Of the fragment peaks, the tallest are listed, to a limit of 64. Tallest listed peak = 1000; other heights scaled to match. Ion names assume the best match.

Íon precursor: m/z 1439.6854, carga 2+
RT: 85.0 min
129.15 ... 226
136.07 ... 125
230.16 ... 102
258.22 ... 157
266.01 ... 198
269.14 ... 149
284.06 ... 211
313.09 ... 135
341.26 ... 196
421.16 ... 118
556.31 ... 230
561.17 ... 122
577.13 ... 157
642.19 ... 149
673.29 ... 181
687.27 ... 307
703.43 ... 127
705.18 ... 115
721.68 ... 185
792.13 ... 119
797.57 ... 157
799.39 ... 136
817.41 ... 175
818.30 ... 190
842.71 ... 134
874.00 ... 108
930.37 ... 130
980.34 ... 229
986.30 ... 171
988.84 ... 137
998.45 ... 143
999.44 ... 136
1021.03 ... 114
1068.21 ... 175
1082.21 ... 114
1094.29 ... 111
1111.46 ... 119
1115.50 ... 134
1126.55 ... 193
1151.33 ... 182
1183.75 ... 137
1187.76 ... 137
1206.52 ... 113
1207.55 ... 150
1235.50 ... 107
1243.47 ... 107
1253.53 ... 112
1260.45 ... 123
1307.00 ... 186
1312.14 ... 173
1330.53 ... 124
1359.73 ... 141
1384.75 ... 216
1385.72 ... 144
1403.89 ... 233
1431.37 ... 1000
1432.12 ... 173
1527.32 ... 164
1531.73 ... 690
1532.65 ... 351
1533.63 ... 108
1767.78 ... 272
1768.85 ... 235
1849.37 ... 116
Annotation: y1-H2O (129.15) | Imm-Y (136.07) | a2 (230.16) | b2 (258.22) | y2-H2O (266.01) | y2 (284.06) | b3 (421.16) | b6-NH3 (705.18) | b7-H2O (817.41) | b7-NH3 (818.30) | b8-H2O (980.34) | y7 (986.30) | b8 (998.45) | b9 (1111.46) | y10 (1384.75) | y10 M+1 (1385.72) | y14 (1767.78) | y14 M+1 (1768.85)
Possible sequences:
  QEYTSLLYIPSQAPWDMWNRDHK (confidence 0.90)
Modifications: none | Formula: C131H188N34O38S | Monoisotopic mass: 2877.3544 Da | Matched intensity: 27% | Cleavages seen: 7 of 22 | Observed mass: 2877.356 Da | Order not shown by the fragments: Q1-E2, T4-Y8, P10-A13, P14-D16, M17-D21, H22-K23

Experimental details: Digestion was done with trypsin. How were the spectra acquired? On Orbitrap Fusion, using HCD. Fragment masses are of low resolution, good to about 0.5 m/z.